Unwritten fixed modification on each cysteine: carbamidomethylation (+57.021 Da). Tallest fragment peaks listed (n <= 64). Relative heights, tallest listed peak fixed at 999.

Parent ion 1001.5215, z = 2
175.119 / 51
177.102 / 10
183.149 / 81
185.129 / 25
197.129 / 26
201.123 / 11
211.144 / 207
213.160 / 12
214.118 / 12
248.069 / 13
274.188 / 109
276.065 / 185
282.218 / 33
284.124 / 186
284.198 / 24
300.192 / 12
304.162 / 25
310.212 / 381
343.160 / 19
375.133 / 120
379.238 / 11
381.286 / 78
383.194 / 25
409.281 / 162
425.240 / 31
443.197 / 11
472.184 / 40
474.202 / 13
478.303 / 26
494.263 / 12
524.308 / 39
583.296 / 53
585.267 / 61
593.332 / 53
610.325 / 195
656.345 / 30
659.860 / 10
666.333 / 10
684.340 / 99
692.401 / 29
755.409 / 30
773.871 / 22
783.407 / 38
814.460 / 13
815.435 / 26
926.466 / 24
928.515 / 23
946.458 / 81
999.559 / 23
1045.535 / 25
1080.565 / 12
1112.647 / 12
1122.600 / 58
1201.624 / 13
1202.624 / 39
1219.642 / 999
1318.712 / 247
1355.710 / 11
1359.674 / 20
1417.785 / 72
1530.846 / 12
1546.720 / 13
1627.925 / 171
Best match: DCVPLVVPPVTLEGHDVR
Match confidence: high, 99%
Next best: none
Mods: only the fixed ones
Intensity explained: 79%
Bonds covered: 11 of 17
Precursor neutral mass: 2001.028 Da
Matched peaks: y1 (175.119); int. PL-CO (183.149); int. VP (197.129); int. VT (201.123); int. PL (211.144); int. LV (213.160); a2 (248.069); y2 (274.188); b2 (276.065); int. VPL (310.212); b3 (375.133); int. VPLV (409.281); b4 (472.184); y5 (583.296); b5 (585.267); y11^2+ (610.325); a6 (656.345); y12^2+ (659.860); b6-H2O (666.333); b6 (684.340); a7 (755.409); b7 (783.407); y15^2+ (814.460); y8 (926.466); y10 (1122.600); y11-H2O (1201.624); y11-NH3 (1202.624); y11 (1219.642); y12 (1318.712); y13 (1417.785); y15 (1627.925)

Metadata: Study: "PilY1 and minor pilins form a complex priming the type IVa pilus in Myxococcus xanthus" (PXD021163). The sample was prepared from Myxococcus xanthus DK 1622. The study asks how PilY1 and four minor pilins contribute to type IVa pilus extension in Myxococcus xanthus. Label-free proteomics was used on whole-cell extracts of cells grown on CTT agar and on pull-downs of tagged PilY1.3 or PilW3 against tagged GFP controls, to find interaction partners within the pilus machine. The sample: strain: DK1622 derivative. Peptides were produced with trypsin as the protease. The data come from Q Exactive.